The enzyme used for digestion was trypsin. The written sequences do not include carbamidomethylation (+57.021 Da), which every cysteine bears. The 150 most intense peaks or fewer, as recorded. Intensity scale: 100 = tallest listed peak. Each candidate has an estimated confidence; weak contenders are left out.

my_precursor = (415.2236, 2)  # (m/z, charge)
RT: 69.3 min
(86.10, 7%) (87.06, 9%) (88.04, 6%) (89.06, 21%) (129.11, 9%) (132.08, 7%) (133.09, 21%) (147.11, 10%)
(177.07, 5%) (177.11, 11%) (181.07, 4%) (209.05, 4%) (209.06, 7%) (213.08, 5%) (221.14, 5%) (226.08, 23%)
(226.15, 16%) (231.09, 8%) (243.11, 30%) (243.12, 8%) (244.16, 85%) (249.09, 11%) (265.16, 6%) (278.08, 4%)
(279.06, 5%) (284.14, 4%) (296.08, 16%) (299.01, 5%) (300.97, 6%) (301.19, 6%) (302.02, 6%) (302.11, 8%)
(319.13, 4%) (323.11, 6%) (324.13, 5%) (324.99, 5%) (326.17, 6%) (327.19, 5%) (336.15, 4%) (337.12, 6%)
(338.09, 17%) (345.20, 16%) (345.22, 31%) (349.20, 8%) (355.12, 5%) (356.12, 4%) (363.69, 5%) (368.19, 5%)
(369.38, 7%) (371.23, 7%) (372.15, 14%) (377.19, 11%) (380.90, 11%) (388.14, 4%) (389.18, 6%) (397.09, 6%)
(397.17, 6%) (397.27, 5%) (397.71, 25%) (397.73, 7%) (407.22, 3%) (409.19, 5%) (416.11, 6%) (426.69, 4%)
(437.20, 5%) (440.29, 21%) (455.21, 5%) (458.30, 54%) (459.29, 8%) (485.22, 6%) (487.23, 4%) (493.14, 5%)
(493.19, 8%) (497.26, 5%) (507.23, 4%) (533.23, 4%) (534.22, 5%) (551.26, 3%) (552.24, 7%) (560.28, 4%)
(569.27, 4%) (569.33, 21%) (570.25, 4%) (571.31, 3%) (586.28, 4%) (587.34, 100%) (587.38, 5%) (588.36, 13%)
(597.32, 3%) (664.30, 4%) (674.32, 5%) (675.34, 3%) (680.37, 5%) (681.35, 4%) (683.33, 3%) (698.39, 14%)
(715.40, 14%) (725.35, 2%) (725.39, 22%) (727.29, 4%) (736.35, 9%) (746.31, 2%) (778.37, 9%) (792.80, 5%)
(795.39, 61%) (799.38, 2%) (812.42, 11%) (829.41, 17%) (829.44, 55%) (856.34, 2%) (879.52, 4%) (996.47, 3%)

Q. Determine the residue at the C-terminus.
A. It is lysine (K).

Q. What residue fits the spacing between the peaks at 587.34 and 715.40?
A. Observed difference: 128.06. Matching residue: glutamine (Q). Residue mass: 128.06.

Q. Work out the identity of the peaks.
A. 587.34 (y5); 244.16 (y2); 829.44 (precursor); 458.30 (y4); 345.22 (y3); 243.11 (b2); 226.08 (b2-NH3); 440.29 (y4-H2O); 569.33 (y5-H2O); 226.15 (y2-H2O); 698.39 (y6-NH3); 715.40 (y6); 372.15 (b3); 147.11 (y1); 349.20 (y6-H2O^2); 221.14 (y4-NH3^2); 355.12 (b3-NH3); 586.28 (b5); 683.33 (b6)

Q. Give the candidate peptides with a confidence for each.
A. NQEITPK - confident, 99%

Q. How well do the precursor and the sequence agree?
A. The computed m/z is 415.2243; the error is therefore -1.8 ppm.

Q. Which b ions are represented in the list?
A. b2, b3, b5 and b6.

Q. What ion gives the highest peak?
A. m/z 587.34 corresponds to y5, i.e. the last 5 residues (EITPK), charge 1+.

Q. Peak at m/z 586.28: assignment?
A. Ion b5 is the peak at m/z 586.28: the first 5 residues (NQEIT), charge 1+.